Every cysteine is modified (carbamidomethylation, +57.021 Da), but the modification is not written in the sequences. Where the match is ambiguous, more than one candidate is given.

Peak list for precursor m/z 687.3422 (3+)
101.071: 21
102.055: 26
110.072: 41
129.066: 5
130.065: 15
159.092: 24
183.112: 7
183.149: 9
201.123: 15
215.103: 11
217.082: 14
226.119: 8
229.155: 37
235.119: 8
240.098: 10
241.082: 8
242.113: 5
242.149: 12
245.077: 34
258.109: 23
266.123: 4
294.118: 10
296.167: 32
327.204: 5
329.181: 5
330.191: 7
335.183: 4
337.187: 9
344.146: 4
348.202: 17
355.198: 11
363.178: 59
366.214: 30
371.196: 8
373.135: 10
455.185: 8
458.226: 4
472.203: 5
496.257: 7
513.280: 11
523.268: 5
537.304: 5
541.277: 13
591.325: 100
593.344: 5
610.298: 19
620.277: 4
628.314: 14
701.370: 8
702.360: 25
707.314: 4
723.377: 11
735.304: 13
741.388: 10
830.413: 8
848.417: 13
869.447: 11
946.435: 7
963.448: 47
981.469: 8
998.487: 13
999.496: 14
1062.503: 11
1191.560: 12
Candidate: WSGPLSLQEVDEQPQHPL
Assignment confidence: 99%
Other candidates: none close
Modifications: none | Chemical formula: C92H138N24O30 | Theoretical neutral mass: 2059.0011 Da | Error: +1.8 ppm | Matched intensity: 86% | Protein match: Phosphatidylethanolamine-binding protein 1 (PEBP1, P30086) | Position in protein: 8-25 | Taxon: Homo sapiens | Neutral mass: 2059.005 Da
Peak labels: imm. Q (101.071), imm. E (102.055), imm. H (110.072), imm. W (159.092), internal-LS-18 (183.112), internal-LS (201.123), internal-VD (215.103), internal-DE-28 (217.082), internal-QP (226.119), y2 (229.155), internal-HP (235.119), internal-QE-18 (240.098), internal-SGP (242.113), internal-LQ (242.149), internal-DE (245.077), internal-QE (258.109), internal-QH (266.123), y5(2+) (296.167), internal-SLQ (329.181), internal-EVD (344.146), y3-18 (348.202), internal-SGPL (355.198), internal-PQH (363.178), y3 (366.214), internal-DEQ (373.135), internal-SLQE (458.226), internal-QEVD (472.203), a5 (513.280), b5-18 (523.268), b5 (541.277), y5 (591.325), b6-18 (610.298), b6 (628.314), y6-17 (702.360), b7-18 (723.377), b7 (741.388), y7-18 (830.413), y7 (848.417), b8 (869.447), y8-17 (946.435), y8 (963.448), b9-17 (981.469), b9 (998.487), b9 iso1 (999.496), y9 (1062.503), y10 (1191.560)

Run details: Organism(s): Homo sapiens. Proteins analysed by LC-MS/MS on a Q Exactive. Conditions of this sample: method: Q Exactive, LC-MS/MS. Dissociation method: HCD.